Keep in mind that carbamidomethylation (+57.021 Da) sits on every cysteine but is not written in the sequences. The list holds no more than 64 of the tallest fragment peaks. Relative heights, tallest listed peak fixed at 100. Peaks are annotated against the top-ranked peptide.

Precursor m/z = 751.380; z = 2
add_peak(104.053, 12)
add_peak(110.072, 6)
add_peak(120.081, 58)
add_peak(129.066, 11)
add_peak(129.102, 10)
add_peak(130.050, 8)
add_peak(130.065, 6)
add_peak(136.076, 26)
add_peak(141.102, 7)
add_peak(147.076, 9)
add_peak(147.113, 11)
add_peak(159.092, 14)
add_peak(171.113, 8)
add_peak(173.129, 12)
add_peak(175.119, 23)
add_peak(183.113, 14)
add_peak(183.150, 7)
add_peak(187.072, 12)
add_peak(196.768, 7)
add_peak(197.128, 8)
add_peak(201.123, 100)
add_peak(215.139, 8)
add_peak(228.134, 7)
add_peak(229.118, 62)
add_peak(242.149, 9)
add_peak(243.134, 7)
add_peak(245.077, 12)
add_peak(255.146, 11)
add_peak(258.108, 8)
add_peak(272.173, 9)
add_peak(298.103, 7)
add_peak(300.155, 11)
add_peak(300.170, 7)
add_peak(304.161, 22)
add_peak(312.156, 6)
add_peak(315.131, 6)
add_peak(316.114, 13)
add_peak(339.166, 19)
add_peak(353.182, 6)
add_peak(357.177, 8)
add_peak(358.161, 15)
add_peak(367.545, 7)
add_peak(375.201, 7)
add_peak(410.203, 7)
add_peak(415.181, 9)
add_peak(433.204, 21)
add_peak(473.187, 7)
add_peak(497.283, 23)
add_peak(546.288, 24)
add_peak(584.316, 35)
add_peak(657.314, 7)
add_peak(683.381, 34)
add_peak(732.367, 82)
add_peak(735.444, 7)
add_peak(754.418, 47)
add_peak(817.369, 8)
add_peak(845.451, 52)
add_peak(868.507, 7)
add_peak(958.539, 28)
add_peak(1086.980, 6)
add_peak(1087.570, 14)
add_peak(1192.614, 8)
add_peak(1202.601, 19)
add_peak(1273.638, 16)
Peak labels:
immonium W 159.092
y1 175.119
internal-AD 187.072
a2 201.123
internal-EL-CO 215.139
b2 229.118
internal-EL 243.134
internal-DE 245.077
internal-LW-CO 272.173
internal-ADE-H2O 298.103
b3 300.155
internal-LW 300.170
y2 304.161
internal-ADE 316.114
internal-DEL 358.161
b4 415.181
y3 433.204
y4 546.288
b6 657.314
y5 732.367
y6 845.451
y7 958.539
y8 1087.570
y9 1202.601
y10 1273.638
Best hit: DLADELLWIEER 0.99
Modified residues: none; Bonds covered: 10 of 11; Measured neutral mass: 1500.745 Da; Order not shown by the fragments: D1-L2

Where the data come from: The sample comes from Dicentrarchus labrax. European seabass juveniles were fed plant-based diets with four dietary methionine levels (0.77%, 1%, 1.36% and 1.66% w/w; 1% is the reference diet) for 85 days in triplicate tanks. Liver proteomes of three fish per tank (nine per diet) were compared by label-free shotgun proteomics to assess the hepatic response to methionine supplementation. Sample details: material: liver; time: 85 days of feeding. The digest was prepared with trypsin. Spectrometer: Q Exactive.